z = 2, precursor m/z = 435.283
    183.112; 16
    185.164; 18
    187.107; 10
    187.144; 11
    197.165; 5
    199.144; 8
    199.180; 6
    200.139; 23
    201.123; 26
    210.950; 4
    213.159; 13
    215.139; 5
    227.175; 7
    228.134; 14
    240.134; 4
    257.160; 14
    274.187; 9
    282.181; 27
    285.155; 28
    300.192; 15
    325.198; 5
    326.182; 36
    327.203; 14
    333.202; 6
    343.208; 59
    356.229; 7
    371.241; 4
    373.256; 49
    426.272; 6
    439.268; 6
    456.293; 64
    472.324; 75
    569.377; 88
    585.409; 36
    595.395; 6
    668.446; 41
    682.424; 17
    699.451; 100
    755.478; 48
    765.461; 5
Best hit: GINLVVVR (95%)
PTMs: none; Elemental formula: C39H72N12O10; Theoretical neutral mass: 868.5494 Da; Backbone bonds with an ion: 5 of 7; Protein: Thioesterase domain-containing protein (CT2140, Q8KAL6); Organism: Chlorobaculum tepidum
Assigned peaks: a3 257.160, y2 274.187, b3 285.155, internal NLV 327.203, y3-NH3 356.229, y3 373.256, precursor-H2O++ 426.272, y4 472.324, y5 585.409, y6-NH3 682.424, y6 699.451
Apparently also in the isolation window: LSVLLPAR (2+), giving b2 201.123, b3 300.192, y3 343.208, y4 456.293, y5 569.377, y6 668.446, y7 755.478

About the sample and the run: Origin (species): Chlorobaculum tepidum TLS. Conditions of this sample: material: whole cell lysate; time: 40 hours post incubation. Protease for the digest: trypsin. The data were collected using HCD fragmentation.